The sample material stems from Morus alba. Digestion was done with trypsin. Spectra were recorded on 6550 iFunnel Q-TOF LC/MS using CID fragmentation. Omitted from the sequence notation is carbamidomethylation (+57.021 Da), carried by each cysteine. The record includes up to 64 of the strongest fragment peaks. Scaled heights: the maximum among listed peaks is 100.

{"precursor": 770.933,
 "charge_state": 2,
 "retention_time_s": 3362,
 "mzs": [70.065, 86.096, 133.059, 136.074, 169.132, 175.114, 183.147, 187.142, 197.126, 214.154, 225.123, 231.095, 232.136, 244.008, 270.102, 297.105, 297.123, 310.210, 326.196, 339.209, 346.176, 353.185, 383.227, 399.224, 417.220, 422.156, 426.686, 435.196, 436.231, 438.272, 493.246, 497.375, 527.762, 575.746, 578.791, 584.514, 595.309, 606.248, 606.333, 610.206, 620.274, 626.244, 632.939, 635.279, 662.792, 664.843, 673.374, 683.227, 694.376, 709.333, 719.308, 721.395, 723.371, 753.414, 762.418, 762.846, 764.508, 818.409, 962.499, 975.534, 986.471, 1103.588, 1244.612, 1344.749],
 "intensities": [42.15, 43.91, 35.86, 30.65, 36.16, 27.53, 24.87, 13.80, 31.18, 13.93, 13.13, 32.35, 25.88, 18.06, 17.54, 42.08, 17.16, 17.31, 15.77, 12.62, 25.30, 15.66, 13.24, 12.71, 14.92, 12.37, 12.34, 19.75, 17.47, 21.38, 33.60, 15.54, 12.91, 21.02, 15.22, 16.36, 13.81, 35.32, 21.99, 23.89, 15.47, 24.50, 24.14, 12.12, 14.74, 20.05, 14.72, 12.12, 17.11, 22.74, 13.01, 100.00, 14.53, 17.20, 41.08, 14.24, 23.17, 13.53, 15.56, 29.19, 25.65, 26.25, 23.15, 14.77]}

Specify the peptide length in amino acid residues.
13 residues.

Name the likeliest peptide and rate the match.
VPLQQQQLLFNGR (99%)

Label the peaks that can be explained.
721.395 y12++ | 86.096 imm(L/I) | 70.065 imm(P) | 762.418 prec-NH3++ | 169.132 a2 | 493.246 y4 | 197.126 b2 | 975.534 y8 | 1103.588 y9 | 232.136 y2 | 346.176 y3 | 606.333 y5 | 438.272 b4 | 310.210 b3 | 694.376 b6 | 1344.749 y11 | 723.371 int. PLQQQQ

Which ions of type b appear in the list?
b2, b3, b4 and b6.

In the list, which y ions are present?
y2, y3, y4, y5, y8, y9, y11 and y12.

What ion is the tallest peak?
m/z 721.395 is y12++: the last 12 residues (PLQQQQLLFNGR), charge 2+.